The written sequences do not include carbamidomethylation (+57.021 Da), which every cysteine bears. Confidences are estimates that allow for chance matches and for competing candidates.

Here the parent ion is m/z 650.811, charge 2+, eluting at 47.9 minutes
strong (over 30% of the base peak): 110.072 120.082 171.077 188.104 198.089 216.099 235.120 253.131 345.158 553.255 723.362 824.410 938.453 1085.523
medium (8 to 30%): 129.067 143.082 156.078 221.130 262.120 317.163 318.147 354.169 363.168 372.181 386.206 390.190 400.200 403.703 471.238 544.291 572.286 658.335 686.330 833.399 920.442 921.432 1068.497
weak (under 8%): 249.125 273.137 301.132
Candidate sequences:
* NTFNTAVYHPH | 0.99
Modified residues: none
Elemental formula: C59H81N17O17
Source protein: Mucin-21 (MUC21, Q5SSG8)
Location: 510-520
Organism: Homo sapiens
Explained peaks: imm H 110.072 | imm F 120.082 | y(1) 156.078 | a(2) 188.104 | b(2)-H2O 198.089 | b(2) 216.099 | internal TF-CO 221.130 | y(2)-H2O 235.120 | internal TF 249.125 | y(2) 253.131 | internal FN 262.120 | internal YH-CO 273.137 | internal YH 301.132 | b(3)-H2O 345.158 | b(3) 363.168 | y(3)-H2O 372.181 | internal NTAV 386.206 | y(3) 390.190 | internal VYH 400.200 | y(7)-H2O 2+ 403.703 | internal AVYH 471.238 | y(4) 553.255 | y(6) 723.362 | y(7) 824.410 | y(8)-H2O 920.442 | y(8)-NH3 921.432 | y(8) 938.453 | y(9)-NH3 1068.497 | y(9) 1085.523

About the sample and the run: Derived from Homo sapiens. Sample details: material: saliva; clinical group: healthy; fraction: 1. The fragmentation method was HCD.